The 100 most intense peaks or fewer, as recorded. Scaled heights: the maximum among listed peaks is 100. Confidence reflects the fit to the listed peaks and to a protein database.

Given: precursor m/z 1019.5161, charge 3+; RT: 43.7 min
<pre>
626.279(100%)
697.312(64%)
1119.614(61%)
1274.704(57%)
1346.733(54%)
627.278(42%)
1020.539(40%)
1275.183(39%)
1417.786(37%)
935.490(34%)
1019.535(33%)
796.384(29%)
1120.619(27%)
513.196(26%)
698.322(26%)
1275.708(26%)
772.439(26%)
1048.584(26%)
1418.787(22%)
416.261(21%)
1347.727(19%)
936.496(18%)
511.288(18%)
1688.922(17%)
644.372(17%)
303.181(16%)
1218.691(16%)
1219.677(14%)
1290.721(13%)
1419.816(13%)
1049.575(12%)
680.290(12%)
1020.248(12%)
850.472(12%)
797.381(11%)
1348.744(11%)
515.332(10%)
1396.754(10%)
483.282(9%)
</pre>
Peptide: (-17.03)-QASENLAVMEQNAGNVAGAVALYQEVLQR 90%
PTMs: cyclisation to pyroglutamate on the N-terminus
Elemental formula: C130H210N38O45S
Theoretical neutral mass: 3055.5033 Da
Intensity explained: 68%
Bond coverage: 15 of 28
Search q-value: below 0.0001
Protein match: Adventurous gliding motility protein AglT (aglT, Q1D2U6)
What each peak is: 303.181 -> y2 | 416.261 -> y3 | 515.332 -> y4 | 644.372 -> y5 | 772.439 -> y6 | 935.490 -> y7 | 1048.584 -> y8 | 1119.614 -> y9 | 1218.691 -> y10 | 1346.733 -> y12 | 1417.786 -> y13 | 513.196 -> b5 | 626.279 -> b6 | 697.312 -> b7 | 796.384 -> b8 | 680.290 -> b7-NH3 | 627.278 -> b6 M+1 | 698.322 -> b7 M+1 | 797.381 -> b8 M+1 | 936.496 -> y7 M+1 | 1120.619 -> y9 M+1 | 1347.727 -> y12 M+1 | 1418.787 -> y13 M+1

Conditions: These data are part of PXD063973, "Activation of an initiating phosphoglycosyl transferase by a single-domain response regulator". Origin (species): Myxococcus xanthus DK 1622. Digestion of the proteins employed trypsin. Fragmentation: HCD; instrument: Orbitrap Exploris 480.